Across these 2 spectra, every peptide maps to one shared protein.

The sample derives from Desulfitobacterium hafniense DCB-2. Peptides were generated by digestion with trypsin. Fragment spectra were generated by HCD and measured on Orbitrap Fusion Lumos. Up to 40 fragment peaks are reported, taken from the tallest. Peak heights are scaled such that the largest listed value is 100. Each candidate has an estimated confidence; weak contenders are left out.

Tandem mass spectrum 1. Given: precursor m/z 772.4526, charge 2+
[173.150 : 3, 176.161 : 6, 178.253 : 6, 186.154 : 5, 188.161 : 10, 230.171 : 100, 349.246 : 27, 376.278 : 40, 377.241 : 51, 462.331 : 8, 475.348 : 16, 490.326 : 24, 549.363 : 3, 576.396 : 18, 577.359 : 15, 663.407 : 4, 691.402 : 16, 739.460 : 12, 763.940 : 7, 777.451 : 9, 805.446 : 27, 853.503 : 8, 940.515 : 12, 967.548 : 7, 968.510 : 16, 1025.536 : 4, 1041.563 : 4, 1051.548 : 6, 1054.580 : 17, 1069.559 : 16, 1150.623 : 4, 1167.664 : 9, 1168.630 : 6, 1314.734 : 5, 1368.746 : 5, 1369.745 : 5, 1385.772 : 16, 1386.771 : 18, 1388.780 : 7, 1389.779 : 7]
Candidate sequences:
- (+229.16)-FLSNNYTVK(+229.16) (prob. 99%)
What each peak is: 230.17 cleaved tag; 377.24 b(1); 376.28 y(1); 349.25 a(1); 805.45 b(5); 490.33 b(2); 576.40 y(3); 1054.58 y(7); 1069.56 b(7); 691.40 b(4); 475.35 y(2); 968.51 b(6); 577.36 b(3); 739.46 y(4); 940.52 a(6); 777.45 a(5); 1167.66 y(8); 853.50 y(5); 462.33 a(2); 967.55 y(6); 763.94 prec-NH3(2+); 1051.55 b(7)-H2O; 1168.63 b(8); 1150.62 b(8)-H2O; 1041.56 a(7); 663.41 a(4); 549.36 a(3)

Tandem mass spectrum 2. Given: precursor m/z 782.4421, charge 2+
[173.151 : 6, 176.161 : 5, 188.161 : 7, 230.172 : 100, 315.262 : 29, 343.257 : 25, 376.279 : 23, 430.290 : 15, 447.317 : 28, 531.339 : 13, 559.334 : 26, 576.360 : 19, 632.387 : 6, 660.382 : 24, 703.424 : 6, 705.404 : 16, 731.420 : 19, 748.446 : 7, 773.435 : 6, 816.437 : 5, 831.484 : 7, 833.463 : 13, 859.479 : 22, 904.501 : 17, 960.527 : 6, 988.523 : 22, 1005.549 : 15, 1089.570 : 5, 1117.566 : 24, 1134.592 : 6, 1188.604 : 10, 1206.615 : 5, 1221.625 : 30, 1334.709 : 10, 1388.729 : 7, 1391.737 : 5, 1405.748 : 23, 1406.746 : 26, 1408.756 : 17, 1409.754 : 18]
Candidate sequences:
- (+229.16)-ISETAQEEAK(+229.16) (prob. 99%)
What each peak is: 230.17 cleaved tag; 1221.63 y(9); 315.26 a(1); 447.32 y(2); 559.33 b(3); 343.26 b(1); 1117.57 b(8); 660.38 b(4); 376.28 y(1); 859.48 b(6); 988.52 b(7); 731.42 b(5); 576.36 y(3); 904.50 y(6); 705.40 y(4); 1005.55 y(7); 430.29 b(2); 531.34 a(3); 833.46 y(5); 1188.60 b(9); 831.48 a(6); 632.39 a(4); 1134.59 y(8); 703.42 a(5); 960.53 a(7); 773.44 prec-H2O(2+); 1089.57 a(8); 816.44 y(5)-NH3

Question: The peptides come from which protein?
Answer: DNA topoisomerase 1 (topA, B8FRH3).

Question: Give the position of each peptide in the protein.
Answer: FLSNNYTVK (20-28), ISETAQEEAK (306-315).

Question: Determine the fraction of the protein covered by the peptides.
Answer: Of 696 residues, they cover 19 (3%).